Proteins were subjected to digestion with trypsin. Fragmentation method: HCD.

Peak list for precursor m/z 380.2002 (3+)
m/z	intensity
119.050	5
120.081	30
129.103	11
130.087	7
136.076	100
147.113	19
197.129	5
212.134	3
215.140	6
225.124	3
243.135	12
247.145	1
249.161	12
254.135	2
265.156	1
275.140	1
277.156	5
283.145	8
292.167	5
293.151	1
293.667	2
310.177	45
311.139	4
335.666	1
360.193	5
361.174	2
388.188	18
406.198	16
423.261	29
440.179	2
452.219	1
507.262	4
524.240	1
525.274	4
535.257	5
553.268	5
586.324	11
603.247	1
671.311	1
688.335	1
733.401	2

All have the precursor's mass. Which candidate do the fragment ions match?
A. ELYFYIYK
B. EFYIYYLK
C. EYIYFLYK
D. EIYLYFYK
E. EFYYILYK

Select A (ELYFYIYK).

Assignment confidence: near certain, 99%
Annotated peaks: 120.081: imm(F), 129.103: y1-H2O+, 130.087: y1-NH3+, 136.076: imm(Y), 147.113: y1+, 212.134: y3++, 215.140: a2+, 225.124: b2-H2O+, 243.135: b2+, 249.161: internal LY-CO, 277.156: internal LY, 283.145: internal YF-CO, 292.167: y2-H2O+, 293.151: y2-NH3+, 293.667: y4++, 310.177: y2+, 311.139: internal YF, 388.188: b3-H2O+, 406.198: b3+, 423.261: y3+, 525.274: a4+, 535.257: b4-H2O+, 553.268: b4+, 586.324: y4+, 733.401: y5+